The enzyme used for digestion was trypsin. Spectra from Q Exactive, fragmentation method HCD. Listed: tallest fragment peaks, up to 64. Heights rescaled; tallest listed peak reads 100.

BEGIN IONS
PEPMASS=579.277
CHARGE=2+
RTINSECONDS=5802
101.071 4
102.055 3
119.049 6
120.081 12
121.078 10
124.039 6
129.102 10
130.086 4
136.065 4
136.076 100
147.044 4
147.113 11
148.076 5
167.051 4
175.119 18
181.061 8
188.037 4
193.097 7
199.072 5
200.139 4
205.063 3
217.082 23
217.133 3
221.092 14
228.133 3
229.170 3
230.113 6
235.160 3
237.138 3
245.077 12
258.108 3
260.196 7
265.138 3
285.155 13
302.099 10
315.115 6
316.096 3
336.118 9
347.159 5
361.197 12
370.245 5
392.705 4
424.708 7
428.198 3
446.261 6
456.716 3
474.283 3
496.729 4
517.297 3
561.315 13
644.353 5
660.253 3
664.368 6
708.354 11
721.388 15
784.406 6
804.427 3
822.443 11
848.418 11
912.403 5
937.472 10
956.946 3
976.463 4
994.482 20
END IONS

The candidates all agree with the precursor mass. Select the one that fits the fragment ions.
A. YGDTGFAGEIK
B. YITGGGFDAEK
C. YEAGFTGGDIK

A; YGDTGFAGEIK. The matched b and y ions number 10 for A, 2 for B and 3 for C.

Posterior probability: 0.99
Peak labels:
102.055,imm. E
120.081,imm. F
129.102,y1-H2O
130.086,y1-NH3
136.076,imm. Y
147.113,y1
193.097,a2
199.072,int(DT-H2O)
217.082,int(DT)
221.092,b2
258.108,int(AGE)
260.196,y2
336.118,b3
361.197,y7(2+)
446.261,y4
517.297,y5
664.368,y6
721.388,y7
804.427,y8-H2O
976.463,y10-H2O
994.482,y10